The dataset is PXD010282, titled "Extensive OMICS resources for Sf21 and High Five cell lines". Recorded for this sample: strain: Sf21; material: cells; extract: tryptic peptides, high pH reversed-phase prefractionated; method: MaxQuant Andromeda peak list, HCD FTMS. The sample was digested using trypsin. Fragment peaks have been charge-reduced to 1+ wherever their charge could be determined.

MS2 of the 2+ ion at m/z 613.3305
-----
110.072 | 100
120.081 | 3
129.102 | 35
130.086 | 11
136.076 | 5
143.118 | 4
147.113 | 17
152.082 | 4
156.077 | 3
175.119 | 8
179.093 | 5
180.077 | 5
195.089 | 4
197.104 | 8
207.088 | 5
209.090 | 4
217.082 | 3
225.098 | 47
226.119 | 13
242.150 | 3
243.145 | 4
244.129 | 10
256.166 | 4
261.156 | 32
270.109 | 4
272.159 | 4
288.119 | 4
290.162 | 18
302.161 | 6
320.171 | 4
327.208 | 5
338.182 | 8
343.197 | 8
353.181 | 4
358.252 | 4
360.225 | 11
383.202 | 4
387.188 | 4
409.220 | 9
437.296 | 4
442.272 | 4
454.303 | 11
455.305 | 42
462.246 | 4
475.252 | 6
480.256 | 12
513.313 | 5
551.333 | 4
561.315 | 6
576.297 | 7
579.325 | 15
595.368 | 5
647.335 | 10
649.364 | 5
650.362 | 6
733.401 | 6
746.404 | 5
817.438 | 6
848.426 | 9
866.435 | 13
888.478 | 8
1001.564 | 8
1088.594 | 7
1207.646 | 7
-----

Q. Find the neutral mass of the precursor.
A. Multiplying (m/z − 1.00728) by 2 gives a neutral mass of 1224.646 Da.

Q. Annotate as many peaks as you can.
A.
- H immonium, 110.072
- b2+, 225.098
- y1-H2O+, 129.102
- y2+, 261.156
- y1+, 147.113
- b6+, 579.325
- b9+, 866.435
- b5+, 480.256
- y3+, 360.225
- y1-NH3+, 130.086
- y2-NH3+, 244.129
- y6+, 647.335
- b4+, 409.220
- b9-H2O+, 848.426
- b3+, 338.182
- y9+, 888.478
- a2+, 197.104
- y10+, 1001.564
- y3-NH3+, 343.197
- y5+, 576.297
- y11+, 1088.594
- y8+, 817.438
- b7+, 650.362
- b6-H2O+, 561.315
- y4+, 475.252
- b8-H2O+, 733.401
- b2-H2O+, 207.088
- y7+, 746.404
- y2-H2O+, 243.145
- internal VATD, 387.188
- b5-H2O+, 462.246
- internal ATD, 288.119
- internal SLA, 272.159
- internal LAA, 256.166
- b3-H2O+, 320.171
- internal ATD-H2O, 270.109
- a6+, 551.333
- internal AAV, 242.150
- internal TD, 217.082

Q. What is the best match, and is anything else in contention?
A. HSLAAVATDVNK
Conf.: 99%

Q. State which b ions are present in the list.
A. b2, b3, b4, b5, b6, b7 and b9.

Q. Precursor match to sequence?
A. A theoretical m/z of 613.3304 puts the error at +0.2 ppm.